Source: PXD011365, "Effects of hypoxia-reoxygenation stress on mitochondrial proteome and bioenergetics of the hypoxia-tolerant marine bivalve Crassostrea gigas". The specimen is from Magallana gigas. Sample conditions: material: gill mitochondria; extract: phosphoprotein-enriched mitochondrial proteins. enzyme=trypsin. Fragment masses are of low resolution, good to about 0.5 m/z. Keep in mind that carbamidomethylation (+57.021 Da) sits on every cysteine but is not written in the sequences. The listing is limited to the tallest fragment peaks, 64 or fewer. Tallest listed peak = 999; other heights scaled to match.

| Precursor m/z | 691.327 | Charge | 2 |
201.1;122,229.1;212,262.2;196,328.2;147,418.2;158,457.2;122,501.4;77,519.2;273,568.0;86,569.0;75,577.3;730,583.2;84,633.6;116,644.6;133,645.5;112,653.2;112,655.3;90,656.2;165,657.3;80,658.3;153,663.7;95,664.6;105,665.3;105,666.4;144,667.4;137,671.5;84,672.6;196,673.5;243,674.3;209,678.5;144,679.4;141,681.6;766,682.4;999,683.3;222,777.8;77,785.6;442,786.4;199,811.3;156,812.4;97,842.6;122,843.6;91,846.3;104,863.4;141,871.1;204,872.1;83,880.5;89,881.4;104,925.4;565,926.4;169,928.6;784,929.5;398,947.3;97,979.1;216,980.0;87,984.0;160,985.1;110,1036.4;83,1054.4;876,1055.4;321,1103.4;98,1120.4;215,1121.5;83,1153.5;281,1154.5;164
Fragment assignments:
y2 262.2
y4 418.2
y5 519.2
y7 811.3
y8 925.4
y9 1054.4
y10 1153.5
y10^2+ 577.3
b2 229.1
b3 328.2
b4 457.2
b7 863.4
b10 1120.4
y5-H2O 501.4
y9-H2O 1036.4
b7-NH3 846.3
b8-NH3 947.3
b10-NH3 1103.4
a2 201.1
y7 iso1 812.4
y8 iso1 926.4
y9 iso1 1055.4
b10 iso1 1121.5
y10 iso1 1154.5
Top candidate: DLVENEYTGVDK
ID confidence: 0.99
Calculated monoisotopic mass: 1380.6409 Da
Intensity explained: 41%
Cleavages seen: 7 of 11
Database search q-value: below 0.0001
Neutral mass: 1380.639 Da